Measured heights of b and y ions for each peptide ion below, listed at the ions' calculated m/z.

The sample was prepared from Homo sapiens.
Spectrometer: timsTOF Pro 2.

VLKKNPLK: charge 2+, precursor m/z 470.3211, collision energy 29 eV
1. 357.25 (749) (y3)
2. 471.29 (500) (y4)
3. 583.39 (999) (b5)
4. 599.39 (937) (y5)
5. 727.48 (562) (y6)
6. 793.53 (208) (b7)

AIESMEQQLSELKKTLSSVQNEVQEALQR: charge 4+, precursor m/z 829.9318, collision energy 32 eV
1. 303.18 (317) (y2)
2. 314.17 (317) (b3)
3. 372.70 (694) (y6++)
4. 401.20 (576) (b4)
5. 416.26 (247) (y3)
6. 422.24 (317) (y7++)
7. 487.30 (517) (y4)
8. 607.81 (999) (y10++)
9. 616.34 (588) (y5)
10. 661.29 (364) (b6)
11. 744.40 (576) (y6)
12. 808.42 (247) (b14++)
13. 843.47 (517) (y7)
14. 917.40 (364) (b8)
15. 972.51 (270) (y8)
16. 1002.52 (576) (b18++)
17. 1030.49 (270) (b9)
18. 1052.05 (505) (b19++)
19. 1086.55 (447) (y9)
20. 1173.10 (376) (b21++)
21. 1214.61 (129) (y10)
22. 1237.63 (247) (b22++)
23. 1287.16 (282) (b23++)
24. 1351.19 (482) (b24++)
25. 1359.65 (505) (b12)

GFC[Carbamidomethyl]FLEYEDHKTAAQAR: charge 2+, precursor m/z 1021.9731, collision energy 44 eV
1. 516.29 (999) (y5)
2. 617.34 (440) (y6)
3. 754.32 (220) (b6)
4. 882.49 (559) (y8)
5. 1126.56 (240) (y10)
6. 1289.62 (200) (y11)

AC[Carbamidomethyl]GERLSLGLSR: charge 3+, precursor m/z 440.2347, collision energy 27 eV
1. 262.15 (178) (y2)
2. 375.24 (168) (y3)
3. 432.26 (580) (y4)
4. 451.28 (142) (y8++)
5. 515.80 (148) (y9++)
6. 544.31 (999) (y10++)
7. 545.34 (310) (y5)
8. 624.33 (818) (y11++)
9. 632.37 (244) (y6)
10. 687.32 (33) (b6)
11. 745.46 (119) (y7)
12. 774.36 (142) (b7)
13. 944.46 (224) (b9)

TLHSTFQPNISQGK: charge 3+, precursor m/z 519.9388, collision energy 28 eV
1. 204.13 (257) (y2)
2. 332.19 (271) (y3)
3. 352.20 (534) (b3)
4. 372.21 (495) (y7++)
5. 408.21 (204) (b7++)
6. 419.22 (650) (y4)
7. 439.23 (437) (b4)
8. 532.31 (291) (y5)
9. 540.28 (427) (b5)
10. 646.35 (204) (y6)
11. 687.35 (63) (b6)
12. 743.40 (999) (y7)
13. 815.40 (121) (b7)
14. 1026.50 (102) (b9)